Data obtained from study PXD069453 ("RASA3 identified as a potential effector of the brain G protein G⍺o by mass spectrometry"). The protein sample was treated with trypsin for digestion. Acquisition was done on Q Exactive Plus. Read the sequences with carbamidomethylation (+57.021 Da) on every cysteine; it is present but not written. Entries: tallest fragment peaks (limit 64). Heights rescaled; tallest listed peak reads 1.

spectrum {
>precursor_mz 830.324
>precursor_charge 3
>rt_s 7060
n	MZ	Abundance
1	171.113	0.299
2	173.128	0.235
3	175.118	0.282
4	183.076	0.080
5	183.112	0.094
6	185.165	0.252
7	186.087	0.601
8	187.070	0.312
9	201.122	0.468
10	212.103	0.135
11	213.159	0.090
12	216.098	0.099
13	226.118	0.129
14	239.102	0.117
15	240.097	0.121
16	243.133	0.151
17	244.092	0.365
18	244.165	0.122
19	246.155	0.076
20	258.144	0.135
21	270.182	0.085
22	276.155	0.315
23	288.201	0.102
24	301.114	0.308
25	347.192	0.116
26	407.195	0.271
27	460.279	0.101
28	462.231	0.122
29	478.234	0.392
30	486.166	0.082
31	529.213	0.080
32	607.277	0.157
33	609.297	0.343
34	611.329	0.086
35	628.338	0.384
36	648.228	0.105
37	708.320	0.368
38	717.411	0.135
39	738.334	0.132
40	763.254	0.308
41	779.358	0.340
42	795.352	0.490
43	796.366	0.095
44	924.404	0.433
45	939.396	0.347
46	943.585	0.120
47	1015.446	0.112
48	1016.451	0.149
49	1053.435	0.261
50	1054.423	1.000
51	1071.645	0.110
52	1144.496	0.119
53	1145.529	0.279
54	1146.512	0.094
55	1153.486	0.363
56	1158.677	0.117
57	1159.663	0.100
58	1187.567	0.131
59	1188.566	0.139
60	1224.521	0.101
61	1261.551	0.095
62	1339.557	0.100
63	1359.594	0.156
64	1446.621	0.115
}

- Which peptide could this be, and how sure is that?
  NADMSEDMQQDAVDCATQ(+0.98)AMEK
Confidence: 99%

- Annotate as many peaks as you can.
  186.087 b2, 258.144 y2-H2O, 276.155 y2, 301.114 b3, 407.195 y3, 478.234 y4, 607.277 y5, 648.228 b6, 708.320 y6, 763.254 b7, 779.358 y7, 939.396 y8, 1054.423 y9, 1153.486 y10, 1224.521 y11, 1339.557 y12

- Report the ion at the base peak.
  m/z 1054.423 is y9: the last 9 residues (DCATQAMEK), charge 1+.

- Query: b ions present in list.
  b2, b3, b6 and b7.

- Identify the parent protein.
  Dynein light chain 2, cytoplasmic (Dynll2, Q9D0M5), residues 10 to 31.